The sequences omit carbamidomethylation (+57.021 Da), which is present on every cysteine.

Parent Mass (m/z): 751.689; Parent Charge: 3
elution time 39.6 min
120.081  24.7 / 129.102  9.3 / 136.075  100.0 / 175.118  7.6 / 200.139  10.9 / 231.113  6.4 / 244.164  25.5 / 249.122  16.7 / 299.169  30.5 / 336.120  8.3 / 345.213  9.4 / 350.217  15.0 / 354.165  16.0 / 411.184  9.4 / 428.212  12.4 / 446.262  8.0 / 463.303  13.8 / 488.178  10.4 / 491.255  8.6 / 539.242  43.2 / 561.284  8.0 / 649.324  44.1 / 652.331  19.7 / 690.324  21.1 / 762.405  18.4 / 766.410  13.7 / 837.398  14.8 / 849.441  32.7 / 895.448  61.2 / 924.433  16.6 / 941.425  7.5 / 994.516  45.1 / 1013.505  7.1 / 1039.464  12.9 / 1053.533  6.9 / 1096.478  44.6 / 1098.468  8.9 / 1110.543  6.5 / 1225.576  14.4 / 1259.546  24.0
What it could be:
* LVHISTDEVYGDSFEDTTPK (99%)
Modifications: none | Backbone bonds with an ion: 14 of 19 | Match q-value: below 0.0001 | Protein: dTDP-D-glucose 4,6-dehydratase (bus-5, Q20697) | Protein positions: 132-151 | Protein's organism: Caenorhabditis elegans | Measured neutral mass: 2252.045 Da
Matched peaks: 136.075 -> imm(Y), 895.448 -> b8, 994.516 -> b9, 1096.478 -> y10, 244.164 -> y2, 120.081 -> imm(F), 1259.546 -> y11, 690.324 -> y6, 924.433 -> y8, 350.217 -> b3, 837.398 -> y7, 463.303 -> b4, 766.410 -> b7, 1039.464 -> y9, 345.213 -> y3, 129.102 -> y1-H2O, 336.120 -> int. YGD, 446.262 -> y4, 561.284 -> y5

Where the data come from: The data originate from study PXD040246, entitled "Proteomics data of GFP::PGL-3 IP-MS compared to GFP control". Source species: Caenorhabditis elegans. Recorded for this sample: material: embryos; treatment: heat stress (26 °C); extract: GFP-Trap immunoprecipitation. The protein sample was treated with trypsin for digestion. Setup: Orbitrap Exploris 480, HCD.